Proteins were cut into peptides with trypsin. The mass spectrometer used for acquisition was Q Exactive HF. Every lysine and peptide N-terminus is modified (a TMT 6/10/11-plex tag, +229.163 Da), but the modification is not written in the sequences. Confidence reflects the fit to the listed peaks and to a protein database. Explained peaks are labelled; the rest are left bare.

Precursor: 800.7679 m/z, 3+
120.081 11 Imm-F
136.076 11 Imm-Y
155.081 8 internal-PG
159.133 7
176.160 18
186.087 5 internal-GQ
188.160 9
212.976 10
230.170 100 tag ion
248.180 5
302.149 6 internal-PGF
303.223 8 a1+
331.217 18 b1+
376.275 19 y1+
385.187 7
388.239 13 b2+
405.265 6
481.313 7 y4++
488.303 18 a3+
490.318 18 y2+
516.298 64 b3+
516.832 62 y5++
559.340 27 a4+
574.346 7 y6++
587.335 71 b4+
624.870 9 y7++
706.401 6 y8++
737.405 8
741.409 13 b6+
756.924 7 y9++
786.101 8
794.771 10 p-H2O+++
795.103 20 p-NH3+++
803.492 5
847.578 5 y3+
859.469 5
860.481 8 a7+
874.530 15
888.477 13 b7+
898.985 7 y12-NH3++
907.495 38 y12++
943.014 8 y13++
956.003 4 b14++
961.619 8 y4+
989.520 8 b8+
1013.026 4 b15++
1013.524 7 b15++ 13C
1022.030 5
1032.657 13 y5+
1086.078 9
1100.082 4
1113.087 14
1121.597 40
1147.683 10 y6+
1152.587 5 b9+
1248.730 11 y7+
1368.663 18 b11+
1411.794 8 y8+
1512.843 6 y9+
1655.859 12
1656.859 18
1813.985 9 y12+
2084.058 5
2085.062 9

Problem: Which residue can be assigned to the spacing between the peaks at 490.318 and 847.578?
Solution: The spacing of 357.260 matches lysine (K) with a TMT 6/10/11-plex tag, whose residue mass is 357.258.

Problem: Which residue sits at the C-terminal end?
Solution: K, lysine.

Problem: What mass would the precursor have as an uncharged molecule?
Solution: 2399.282 Da, i.e. (m/z − 1.00728) × 3.

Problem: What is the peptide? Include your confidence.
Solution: {"TGQAPGFTYTDANKNK": "near certain"}

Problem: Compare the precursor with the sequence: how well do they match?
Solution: Theory gives m/z 800.7757; the error is then -9.8 ppm.

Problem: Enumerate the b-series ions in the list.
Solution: b1, b2, b3, b4, b6, b7, b8, b9, b11, b14 and b15.